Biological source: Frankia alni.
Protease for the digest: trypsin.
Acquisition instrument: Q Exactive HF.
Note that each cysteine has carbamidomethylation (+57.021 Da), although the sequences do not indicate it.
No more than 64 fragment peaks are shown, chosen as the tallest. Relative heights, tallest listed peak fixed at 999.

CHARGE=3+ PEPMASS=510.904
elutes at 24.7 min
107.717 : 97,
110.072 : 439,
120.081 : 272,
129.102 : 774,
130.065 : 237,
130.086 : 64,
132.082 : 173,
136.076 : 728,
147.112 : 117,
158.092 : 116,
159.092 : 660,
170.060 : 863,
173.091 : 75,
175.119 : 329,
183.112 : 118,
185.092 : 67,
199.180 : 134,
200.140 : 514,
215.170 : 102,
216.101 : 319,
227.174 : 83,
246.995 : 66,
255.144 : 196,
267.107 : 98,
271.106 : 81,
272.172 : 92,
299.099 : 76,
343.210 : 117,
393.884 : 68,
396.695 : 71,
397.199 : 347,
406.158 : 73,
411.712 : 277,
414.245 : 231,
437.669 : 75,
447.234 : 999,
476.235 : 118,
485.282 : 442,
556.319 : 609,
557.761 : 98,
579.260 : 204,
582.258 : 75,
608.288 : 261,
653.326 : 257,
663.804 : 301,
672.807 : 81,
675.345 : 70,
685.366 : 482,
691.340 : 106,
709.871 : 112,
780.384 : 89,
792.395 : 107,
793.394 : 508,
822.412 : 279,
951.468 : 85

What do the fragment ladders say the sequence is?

Precursor m/z 510.904 at 3+ works out to 1529.690 Da neutral mass.

y ions read from the C-terminal end; the starting point is water plus a proton (19.018):
y1 175.119: +156.101 = R
y2 272.172: +97.053 = P
y3 343.210: +71.038 = A
y4 414.245: +71.035 = A
y5 485.282: +71.037 = A
y6 556.319: +71.037 = A
y7 685.366: +129.047 = E
y8 822.412: +137.046 = H
y9 951.468: +129.056 = E
What is left from the last y ion to MH+: 579.23 = an unread stretch

Partial sequence: (579.23 Da)EHEAAAAPR.

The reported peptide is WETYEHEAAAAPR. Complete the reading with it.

579.23: WETY, 579.233 by calculation
The whole peptide comes to 1529.690 Da, against 1529.690 measured.

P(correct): 99%
Assigned peaks: 175.119 y(1), 272.172 y(2), 343.210 y(3), 414.245 y(4), 485.282 y(5), 556.319 y(6), 685.366 y(7), 822.412 y(8), 411.712 y(8)^2+, 951.468 y(9), 476.235 y(9)^2+, 557.761 y(10)^2+, 608.288 y(11)^2+, 672.807 y(12)^2+, 158.092 y(1)-NH3, 255.144 y(2)-NH3, 663.804 y(12)-H2O^2+, 267.107 int EH, 110.072 immonium H, 136.076 immonium Y, 159.092 immonium W